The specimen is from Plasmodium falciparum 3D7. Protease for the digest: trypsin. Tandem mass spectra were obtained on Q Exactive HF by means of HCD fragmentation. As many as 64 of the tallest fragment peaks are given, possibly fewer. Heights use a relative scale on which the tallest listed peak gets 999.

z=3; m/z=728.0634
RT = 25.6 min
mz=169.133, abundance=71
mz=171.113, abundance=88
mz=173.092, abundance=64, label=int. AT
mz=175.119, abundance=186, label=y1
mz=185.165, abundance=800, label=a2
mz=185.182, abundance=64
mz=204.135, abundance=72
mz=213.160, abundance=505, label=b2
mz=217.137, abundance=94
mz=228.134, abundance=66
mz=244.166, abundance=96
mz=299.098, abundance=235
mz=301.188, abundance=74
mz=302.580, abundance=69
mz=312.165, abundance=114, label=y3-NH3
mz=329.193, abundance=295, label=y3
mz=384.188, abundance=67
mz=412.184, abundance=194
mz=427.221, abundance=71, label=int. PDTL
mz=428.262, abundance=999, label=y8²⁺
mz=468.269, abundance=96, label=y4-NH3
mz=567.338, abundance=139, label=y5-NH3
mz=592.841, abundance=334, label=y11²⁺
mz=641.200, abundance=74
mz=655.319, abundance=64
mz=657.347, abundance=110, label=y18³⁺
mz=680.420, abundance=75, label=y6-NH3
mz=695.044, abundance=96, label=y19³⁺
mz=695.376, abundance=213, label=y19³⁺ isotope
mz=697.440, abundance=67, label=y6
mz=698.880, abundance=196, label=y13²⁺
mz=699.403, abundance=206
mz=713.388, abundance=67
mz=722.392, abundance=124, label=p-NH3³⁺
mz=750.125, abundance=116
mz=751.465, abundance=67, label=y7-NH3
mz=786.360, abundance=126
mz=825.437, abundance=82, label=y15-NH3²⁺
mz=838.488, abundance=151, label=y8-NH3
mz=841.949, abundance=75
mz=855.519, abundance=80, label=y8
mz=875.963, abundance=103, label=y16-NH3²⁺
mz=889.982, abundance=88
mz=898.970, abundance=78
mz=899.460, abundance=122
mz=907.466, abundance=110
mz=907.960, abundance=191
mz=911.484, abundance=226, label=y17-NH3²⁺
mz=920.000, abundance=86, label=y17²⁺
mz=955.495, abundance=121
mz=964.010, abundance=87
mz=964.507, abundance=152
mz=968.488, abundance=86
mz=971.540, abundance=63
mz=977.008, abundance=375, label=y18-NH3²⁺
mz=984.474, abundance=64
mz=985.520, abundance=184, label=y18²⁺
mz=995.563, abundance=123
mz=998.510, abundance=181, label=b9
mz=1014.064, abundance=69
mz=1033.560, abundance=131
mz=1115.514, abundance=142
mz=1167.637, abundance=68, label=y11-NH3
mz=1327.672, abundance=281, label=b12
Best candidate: VLMATNRPDTLDSALVRPGR, 0.90
Modified residues: none; Chemical formula: C92H160N30O29S; Monoisotopic mass: 2181.1688 Da; Precursor error: -0.2 ppm; Matched intensity: 64%; Cleavages seen: 9 of 19; Source protein: 26S protease regulatory subunit 7, putative (PF3D7_1311500, Q8IEK3)